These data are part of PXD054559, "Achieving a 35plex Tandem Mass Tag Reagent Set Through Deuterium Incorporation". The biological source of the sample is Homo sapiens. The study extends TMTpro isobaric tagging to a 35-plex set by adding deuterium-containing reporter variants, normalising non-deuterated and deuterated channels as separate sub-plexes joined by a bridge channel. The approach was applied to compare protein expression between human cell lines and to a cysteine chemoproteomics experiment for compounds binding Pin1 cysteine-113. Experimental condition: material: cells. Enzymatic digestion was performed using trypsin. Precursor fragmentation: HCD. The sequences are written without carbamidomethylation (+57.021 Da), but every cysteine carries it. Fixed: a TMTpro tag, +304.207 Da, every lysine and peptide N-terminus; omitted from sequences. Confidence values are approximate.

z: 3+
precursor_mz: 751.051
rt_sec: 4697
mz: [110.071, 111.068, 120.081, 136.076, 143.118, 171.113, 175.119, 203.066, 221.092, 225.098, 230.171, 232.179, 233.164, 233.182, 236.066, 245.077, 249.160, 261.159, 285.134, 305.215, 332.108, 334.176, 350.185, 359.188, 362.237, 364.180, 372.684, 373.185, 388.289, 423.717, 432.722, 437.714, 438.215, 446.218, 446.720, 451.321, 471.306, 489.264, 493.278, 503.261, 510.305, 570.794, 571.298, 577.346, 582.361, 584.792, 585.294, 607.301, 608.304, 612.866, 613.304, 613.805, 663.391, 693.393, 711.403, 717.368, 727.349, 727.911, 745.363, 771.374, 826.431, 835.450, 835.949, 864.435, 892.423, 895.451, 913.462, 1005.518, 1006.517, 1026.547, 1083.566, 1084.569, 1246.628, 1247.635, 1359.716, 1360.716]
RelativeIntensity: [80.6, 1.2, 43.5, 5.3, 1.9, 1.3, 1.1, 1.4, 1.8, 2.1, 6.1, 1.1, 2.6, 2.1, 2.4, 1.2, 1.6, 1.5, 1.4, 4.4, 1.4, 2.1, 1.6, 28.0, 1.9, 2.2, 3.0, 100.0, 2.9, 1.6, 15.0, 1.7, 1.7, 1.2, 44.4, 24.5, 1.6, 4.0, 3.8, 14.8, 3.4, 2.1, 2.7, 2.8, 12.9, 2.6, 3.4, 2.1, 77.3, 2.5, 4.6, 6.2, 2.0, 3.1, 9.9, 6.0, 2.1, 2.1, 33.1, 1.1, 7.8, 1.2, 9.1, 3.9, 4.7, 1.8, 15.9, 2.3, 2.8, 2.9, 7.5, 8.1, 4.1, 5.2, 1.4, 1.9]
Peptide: GMDHFLYGLSDEMK (prob. 0.99)
Mods: only the fixed ones | Chemical formula: C88[13C]14H157N19[15N]4O29S2 | Calculated monoisotopic mass: 2250.1310 Da | Cleavages seen: 13 of 13 | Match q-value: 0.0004 | Protein match: Presequence protease, mitochondrial (PITRM1, Q5JRX3) | Protein positions: 973-986 | Order taken from the database: none
Peak labels: 110.071 -> Imm-H, 120.081 -> Imm-F, 136.076 -> Imm-Y, 143.118 -> GL-CO internal, 171.113 -> GL internal, 203.066 -> SD internal, 221.092 -> YG internal, 233.164 -> FL-CO internal, 245.077 -> DE internal, 261.159 -> FL internal, 285.134 -> HF internal, 305.215 -> tag ion, 332.108 -> SDE internal, 334.176 -> LYG internal, 362.237 -> b1, 364.180 -> b4-H2O^2, 373.185 -> b4^2, 437.714 -> b5-H2O^2, 438.215 -> b5-H2O^2+i, 446.720 -> b5^2, 451.321 -> y1, 493.278 -> b2, 503.261 -> b6^2, 582.361 -> y2, 584.792 -> b7^2, 585.294 -> b7^2+i, 608.304 -> b3, 613.304 -> b8^2, 613.805 -> b8^2+i, 693.393 -> y3-H2O, 711.403 -> y3, 717.368 -> a4, 727.349 -> b4-H2O, 745.363 -> b4, 826.431 -> y4, 895.451 -> y5-H2O, 913.462 -> y5, 1005.518 -> b6, 1006.517 -> b6+i, 1026.547 -> y6, 1083.566 -> y7, 1084.569 -> y7+i, 1246.628 -> y8, 1247.635 -> y8+i, 1359.716 -> y9, 1360.716 -> y9+i